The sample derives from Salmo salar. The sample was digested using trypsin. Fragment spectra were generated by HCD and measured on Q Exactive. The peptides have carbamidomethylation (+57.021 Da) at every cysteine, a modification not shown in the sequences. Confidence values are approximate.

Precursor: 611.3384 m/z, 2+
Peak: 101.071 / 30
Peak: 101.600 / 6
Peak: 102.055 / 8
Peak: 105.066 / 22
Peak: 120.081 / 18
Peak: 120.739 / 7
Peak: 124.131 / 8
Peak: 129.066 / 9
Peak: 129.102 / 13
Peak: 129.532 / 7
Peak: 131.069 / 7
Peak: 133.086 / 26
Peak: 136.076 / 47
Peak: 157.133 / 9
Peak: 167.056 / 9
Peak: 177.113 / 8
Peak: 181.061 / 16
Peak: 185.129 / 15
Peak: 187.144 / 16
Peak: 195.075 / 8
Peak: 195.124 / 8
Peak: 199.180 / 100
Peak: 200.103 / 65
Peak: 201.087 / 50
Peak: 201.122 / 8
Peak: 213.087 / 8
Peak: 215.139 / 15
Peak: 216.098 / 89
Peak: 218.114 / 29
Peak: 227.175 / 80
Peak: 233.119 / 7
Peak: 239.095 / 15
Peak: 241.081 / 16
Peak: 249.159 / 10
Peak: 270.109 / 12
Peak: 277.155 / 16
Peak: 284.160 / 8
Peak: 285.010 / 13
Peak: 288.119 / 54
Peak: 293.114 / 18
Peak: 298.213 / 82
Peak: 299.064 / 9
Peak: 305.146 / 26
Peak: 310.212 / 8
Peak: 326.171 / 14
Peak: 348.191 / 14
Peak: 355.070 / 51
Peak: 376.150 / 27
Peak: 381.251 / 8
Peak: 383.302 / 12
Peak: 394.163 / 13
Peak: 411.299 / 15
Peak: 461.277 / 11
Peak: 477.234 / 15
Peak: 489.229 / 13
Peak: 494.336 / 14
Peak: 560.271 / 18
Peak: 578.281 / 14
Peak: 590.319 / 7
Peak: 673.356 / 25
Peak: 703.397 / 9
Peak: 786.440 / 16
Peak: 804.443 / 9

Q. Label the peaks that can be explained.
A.
- a2, 199.180
- b3, 298.213
- b2, 227.175
- y2-H2O, 200.103
- y3-NH3, 288.119
- y2-NH3, 201.087
- imm Y, 136.076
- imm Q, 101.071
- y2, 218.114
- int(YET-H2O), 376.150
- y3, 305.146
- b7-H2O, 786.440
- b4, 411.299
- int(ALYE), 477.234
- int(ALY), 348.191
- int(YET), 394.163
- a4, 383.302
- int(LALY), 461.277
- b7, 804.443
- b6, 703.397
- imm E, 102.055

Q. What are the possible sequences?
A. LLALYETISQA
Confidence: almost certain